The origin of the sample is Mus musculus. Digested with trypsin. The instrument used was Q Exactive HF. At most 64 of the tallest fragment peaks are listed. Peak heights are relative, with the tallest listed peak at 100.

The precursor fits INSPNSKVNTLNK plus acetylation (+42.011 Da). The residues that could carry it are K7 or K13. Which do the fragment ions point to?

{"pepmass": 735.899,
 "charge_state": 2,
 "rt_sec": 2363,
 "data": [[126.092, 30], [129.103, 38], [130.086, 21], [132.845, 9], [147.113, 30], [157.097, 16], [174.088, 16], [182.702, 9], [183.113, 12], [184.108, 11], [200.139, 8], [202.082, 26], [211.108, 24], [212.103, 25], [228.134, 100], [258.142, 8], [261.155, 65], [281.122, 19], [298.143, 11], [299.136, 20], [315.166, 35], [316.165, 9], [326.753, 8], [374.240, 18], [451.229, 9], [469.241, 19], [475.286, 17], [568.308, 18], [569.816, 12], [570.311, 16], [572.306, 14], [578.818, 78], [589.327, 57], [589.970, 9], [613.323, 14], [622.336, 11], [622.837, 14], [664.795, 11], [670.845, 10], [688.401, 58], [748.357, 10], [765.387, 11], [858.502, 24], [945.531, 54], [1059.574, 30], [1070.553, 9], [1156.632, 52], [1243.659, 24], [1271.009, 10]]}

Result: site K7, INSPNSK[Acetyl]VNTLNK. y2 at 261.155, y5 at 589.327 and y6 at 688.401 can be matched with the modification on K7, but not with it on K13.

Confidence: high
Peak labels: 126.092 imm. K(ac)-NH3 | 129.103 y1-H2O | 130.086 y1-NH3 | 147.113 y1 | 174.088 internal NS-CO | 184.108 internal PN-CO | 200.139 a2 | 202.082 internal NS | 211.108 b2-NH3 | 212.103 internal PN | 228.134 b2 | 258.142 internal SK[Acetyl] | 261.155 y2 | 281.122 internal NSP-H2O | 298.143 b3-NH3 | 299.136 internal NSP | 315.166 b3 | 374.240 y3 | 469.241 internal PNSK[Acetyl] | 475.286 y4 | 568.308 internal PNSK[Acetyl]V | 569.816 y10-H2O 2+ | 570.311 y10-NH3 2+ | 572.306 y5-NH3 | 578.818 y10 2+ | 589.327 y5 | 613.323 y11-H2O 2+ | 622.336 y11 2+ | 622.837 y11 2+ 13C | 670.845 y12-NH3 2+ | 688.401 y6 | 765.387 b7-H2O | 858.502 y7 | 945.531 y8 | 1059.574 y9 | 1156.632 y10 | 1243.659 y11